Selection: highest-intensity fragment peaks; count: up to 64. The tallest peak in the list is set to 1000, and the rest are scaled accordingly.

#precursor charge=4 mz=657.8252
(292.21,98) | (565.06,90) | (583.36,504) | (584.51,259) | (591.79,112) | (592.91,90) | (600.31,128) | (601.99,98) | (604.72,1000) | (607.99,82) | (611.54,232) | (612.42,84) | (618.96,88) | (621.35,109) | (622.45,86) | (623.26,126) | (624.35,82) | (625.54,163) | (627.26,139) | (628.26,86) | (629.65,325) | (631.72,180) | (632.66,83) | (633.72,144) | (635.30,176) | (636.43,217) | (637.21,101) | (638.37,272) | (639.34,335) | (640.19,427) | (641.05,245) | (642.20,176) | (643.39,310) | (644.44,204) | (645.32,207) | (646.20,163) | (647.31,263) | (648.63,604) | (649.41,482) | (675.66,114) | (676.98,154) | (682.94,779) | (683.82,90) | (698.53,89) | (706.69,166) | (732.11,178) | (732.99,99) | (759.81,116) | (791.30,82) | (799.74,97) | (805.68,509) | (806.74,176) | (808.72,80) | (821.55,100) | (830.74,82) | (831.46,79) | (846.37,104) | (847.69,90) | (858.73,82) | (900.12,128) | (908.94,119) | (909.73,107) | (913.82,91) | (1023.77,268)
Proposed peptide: ITHEVDELTQIIADVSQDPTLPR with a calcium ion in place of two protons (+37.947 Da); the site is not settled, possible, 40%
Measured neutral mass: 2627.272 Da
Peaks accounted for:
583.36  y5
584.51  y5 isotope
618.96  y11++
640.19  b11++
675.66  y12++
698.53  y6
732.11  y13++
805.68  y21+++
846.37  y15++
858.73  b15++
1023.77  b18++

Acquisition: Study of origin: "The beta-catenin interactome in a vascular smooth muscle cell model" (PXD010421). The sample is from Rattus norvegicus. Conditions of this sample: strain: A10 (ATCC CRL-1476); material: aortic vascular smooth muscle cells; medium: high glucose DMEM with 10% fetal bovine serum; treatment: rabbit serum control pull-down; extract: immunoprecipitate eluate. Peptides were produced with trypsin as the protease. Measured on LTQ Orbitrap Elite (CID). The fragment scans are low resolution (about ±0.5 m/z).